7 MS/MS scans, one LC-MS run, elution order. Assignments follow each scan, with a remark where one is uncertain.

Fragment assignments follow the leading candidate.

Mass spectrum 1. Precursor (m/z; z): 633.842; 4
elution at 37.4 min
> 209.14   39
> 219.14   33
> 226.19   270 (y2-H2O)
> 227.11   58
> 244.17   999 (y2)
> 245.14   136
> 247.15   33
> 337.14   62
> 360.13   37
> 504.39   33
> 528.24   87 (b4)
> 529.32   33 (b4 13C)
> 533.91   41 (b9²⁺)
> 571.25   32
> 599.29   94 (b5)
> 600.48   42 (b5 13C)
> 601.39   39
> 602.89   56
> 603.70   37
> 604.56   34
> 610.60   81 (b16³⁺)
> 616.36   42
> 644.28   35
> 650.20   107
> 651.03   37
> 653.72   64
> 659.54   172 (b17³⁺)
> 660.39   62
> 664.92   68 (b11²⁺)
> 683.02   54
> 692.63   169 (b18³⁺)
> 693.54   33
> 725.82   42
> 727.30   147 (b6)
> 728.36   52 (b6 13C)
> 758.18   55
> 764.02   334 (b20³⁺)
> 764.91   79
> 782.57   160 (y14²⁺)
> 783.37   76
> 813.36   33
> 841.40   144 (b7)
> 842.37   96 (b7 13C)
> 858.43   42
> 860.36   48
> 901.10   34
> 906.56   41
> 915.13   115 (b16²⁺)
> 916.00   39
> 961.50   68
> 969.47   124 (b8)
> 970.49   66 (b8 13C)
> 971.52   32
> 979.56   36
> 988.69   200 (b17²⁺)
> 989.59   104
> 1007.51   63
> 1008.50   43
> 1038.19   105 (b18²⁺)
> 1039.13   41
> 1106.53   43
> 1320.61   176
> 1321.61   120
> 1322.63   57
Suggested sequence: ERIEAQNKPFDAK[Methyl]TSVFVVDPK
How sure: about even, 45%
Competing matches: ERIEAQNKPFDAKTSVFVVD[Methyl]PK [less likely, 20%]; anything else [less likely, 35%]

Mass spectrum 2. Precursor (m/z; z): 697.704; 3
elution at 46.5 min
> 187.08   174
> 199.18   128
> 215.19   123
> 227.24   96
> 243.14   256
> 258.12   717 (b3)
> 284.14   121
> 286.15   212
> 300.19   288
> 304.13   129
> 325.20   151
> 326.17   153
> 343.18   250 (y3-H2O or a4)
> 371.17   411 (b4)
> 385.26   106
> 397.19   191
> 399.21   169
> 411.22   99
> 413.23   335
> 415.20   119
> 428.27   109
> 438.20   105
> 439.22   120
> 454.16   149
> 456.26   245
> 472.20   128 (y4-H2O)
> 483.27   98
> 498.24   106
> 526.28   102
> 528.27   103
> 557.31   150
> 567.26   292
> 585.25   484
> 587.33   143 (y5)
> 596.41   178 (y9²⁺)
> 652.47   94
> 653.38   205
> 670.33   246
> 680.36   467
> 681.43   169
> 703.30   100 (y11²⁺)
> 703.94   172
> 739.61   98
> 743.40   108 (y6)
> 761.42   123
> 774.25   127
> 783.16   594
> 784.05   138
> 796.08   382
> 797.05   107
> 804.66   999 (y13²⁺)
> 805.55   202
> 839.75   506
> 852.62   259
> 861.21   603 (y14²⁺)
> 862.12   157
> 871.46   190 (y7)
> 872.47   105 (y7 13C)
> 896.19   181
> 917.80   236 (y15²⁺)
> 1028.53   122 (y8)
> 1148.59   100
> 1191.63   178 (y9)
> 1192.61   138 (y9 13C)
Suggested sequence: AGELLSDTIYR[Deamidated]QRPETLK
How sure: more likely than not, 75%
Competing matches: AGELLSDTIYRQR[Deamidated]PETLK [less likely, 10%]; anything else [less likely, 15%]

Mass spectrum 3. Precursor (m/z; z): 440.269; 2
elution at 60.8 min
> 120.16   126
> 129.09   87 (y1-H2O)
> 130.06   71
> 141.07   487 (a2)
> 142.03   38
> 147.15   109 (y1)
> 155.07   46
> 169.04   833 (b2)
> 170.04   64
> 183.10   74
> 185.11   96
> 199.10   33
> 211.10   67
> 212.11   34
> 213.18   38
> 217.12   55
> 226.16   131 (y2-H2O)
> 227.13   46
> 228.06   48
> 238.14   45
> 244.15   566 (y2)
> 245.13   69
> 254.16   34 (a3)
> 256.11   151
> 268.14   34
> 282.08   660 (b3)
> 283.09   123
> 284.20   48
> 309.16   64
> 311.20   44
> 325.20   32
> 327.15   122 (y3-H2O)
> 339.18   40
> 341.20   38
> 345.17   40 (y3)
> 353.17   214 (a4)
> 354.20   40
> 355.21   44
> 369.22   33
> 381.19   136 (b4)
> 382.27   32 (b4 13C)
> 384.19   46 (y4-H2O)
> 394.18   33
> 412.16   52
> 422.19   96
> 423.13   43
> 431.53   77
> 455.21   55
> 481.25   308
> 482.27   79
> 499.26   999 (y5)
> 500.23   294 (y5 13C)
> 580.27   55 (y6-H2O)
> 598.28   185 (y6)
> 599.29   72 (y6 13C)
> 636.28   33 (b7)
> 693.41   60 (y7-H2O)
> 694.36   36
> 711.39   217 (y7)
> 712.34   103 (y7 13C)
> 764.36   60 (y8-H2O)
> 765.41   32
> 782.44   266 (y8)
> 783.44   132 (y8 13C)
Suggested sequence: PALVPGTPK
How sure: almost certain, 99%
Modifications: none
Calculated monoisotopic mass: 878.5226 Da
Order not shown by the fragments: P5-G6

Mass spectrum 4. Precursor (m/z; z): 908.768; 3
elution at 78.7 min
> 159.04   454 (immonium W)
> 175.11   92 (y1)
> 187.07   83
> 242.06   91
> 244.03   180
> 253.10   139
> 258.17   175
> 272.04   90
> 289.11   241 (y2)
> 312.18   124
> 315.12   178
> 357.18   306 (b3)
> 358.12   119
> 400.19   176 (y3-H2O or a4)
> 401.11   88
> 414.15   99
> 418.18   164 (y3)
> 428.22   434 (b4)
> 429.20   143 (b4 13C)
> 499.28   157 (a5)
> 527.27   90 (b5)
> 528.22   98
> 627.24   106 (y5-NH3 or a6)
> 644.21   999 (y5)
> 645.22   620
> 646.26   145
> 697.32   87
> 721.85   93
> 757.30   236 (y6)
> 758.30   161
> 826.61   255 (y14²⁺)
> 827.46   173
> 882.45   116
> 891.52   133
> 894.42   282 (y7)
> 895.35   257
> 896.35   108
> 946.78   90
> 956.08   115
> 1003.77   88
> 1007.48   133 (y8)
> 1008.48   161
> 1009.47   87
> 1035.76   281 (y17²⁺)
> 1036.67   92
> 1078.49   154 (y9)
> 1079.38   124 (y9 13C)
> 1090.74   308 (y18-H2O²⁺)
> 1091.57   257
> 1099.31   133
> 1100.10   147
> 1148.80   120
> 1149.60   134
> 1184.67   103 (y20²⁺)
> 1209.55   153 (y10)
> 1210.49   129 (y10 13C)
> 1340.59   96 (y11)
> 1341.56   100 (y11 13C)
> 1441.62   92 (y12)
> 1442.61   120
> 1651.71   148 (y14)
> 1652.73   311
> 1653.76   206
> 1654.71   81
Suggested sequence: LGWAVQC[Carbamidomethyl]Q[Deamidated]EPLTMMALHIPEENR
How sure: less likely, 20%
Competing matches: LGWAVQ[Deamidated]C[Carbamidomethyl]QEPLTMMALHIPEENR [less likely, 5%]; anything else [more likely than not, 75%]

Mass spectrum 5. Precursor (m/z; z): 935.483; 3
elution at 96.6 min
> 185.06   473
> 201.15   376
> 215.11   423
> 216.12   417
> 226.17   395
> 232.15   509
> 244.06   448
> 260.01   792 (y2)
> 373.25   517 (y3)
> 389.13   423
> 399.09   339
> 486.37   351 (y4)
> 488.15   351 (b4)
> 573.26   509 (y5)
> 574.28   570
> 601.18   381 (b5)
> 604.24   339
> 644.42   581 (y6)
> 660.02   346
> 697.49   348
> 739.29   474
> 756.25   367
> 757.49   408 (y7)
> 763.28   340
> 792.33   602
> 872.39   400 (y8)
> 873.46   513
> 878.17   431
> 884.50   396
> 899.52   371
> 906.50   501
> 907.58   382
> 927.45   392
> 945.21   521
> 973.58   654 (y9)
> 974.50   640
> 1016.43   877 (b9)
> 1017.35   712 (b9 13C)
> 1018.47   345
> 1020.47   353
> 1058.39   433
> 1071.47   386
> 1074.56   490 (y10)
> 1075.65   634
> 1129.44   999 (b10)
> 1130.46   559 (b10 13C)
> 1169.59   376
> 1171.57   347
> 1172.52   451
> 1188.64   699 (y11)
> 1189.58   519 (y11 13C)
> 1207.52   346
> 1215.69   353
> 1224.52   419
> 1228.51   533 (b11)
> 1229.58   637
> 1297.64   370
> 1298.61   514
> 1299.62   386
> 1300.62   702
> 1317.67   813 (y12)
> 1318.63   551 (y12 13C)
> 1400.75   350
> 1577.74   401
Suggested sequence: DDKELQTN[Deamidated]ALVC[Carbamidomethyl]VENTTDLASILIK
How sure: more likely than not, 70%
Competing matches: DDKELQ[Deamidated]TNALVC[Carbamidomethyl]VENTTDLASILIK [less likely, 30%]

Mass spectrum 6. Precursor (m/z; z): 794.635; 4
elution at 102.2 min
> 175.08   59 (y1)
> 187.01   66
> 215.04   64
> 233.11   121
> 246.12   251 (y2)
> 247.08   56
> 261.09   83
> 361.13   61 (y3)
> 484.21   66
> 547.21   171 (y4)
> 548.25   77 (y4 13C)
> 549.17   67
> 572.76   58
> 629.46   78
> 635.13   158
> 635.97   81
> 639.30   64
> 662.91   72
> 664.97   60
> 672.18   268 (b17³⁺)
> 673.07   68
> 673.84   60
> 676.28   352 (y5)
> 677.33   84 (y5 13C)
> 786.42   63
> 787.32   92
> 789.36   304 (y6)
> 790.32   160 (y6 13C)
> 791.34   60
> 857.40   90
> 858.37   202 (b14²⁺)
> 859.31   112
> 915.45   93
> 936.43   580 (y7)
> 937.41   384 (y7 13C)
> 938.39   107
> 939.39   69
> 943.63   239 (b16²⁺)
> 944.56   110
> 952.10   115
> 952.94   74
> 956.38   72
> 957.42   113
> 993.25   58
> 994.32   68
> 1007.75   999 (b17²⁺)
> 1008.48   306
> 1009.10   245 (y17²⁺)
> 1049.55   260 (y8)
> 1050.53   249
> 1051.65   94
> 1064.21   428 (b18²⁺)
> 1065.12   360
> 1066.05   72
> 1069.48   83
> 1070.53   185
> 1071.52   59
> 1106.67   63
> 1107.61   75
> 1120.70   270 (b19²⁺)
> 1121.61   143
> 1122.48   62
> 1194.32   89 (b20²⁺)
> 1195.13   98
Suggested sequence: C[Pyro-carbamidomethyl]DKYDIMHLRPMGDLGQLLFLEWDAR
How sure: more likely than not, 65%
Competing matches: anything else [less likely, 35%]

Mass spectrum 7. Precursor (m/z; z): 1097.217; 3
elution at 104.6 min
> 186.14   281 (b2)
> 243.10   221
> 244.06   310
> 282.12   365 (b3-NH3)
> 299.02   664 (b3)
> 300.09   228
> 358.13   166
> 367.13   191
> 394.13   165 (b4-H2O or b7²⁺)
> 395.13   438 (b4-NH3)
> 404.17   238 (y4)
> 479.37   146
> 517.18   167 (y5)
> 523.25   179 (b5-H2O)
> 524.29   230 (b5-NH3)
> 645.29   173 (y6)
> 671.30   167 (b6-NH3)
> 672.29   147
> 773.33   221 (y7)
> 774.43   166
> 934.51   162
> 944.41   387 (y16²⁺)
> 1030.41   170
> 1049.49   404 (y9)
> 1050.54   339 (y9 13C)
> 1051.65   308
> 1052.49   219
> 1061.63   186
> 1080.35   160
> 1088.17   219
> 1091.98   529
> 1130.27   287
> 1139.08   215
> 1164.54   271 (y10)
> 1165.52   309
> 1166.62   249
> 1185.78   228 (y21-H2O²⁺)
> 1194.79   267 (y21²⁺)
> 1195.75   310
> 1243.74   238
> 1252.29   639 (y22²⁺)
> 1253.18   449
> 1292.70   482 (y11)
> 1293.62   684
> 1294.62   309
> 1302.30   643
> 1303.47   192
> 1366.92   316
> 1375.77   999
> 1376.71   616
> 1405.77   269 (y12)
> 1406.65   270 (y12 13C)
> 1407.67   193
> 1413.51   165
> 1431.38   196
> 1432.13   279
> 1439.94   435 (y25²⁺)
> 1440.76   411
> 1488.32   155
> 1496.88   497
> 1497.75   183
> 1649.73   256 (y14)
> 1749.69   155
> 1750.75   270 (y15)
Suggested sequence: QGLLEFVDITATNHTN[Deamidated]EIQDYLQQLTGAR
How sure: less likely, 35%
Competing matches: QGLLEFVDITATNHTNEIQ[Deamidated]DYLQQLTGAR [less likely, 30%]; QGLLEFVDITATNHTNEIQDYLQ[Deamidated]QLTGAR [less likely, 25%]

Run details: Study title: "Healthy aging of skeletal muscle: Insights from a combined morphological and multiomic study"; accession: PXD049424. The sample was obtained from Homo sapiens. Recorded for this sample: material: skeletal muscle biopsy; clinical group: healthy (no neuromuscular disorder); extract: whole tissue protein lysate, tryptic digest. The enzyme used for digestion was trypsin. Mass spectrometer Orbitrap Fusion Lumos, fragmentation HCD. Fragment m/z values are accurate only to about 0.5.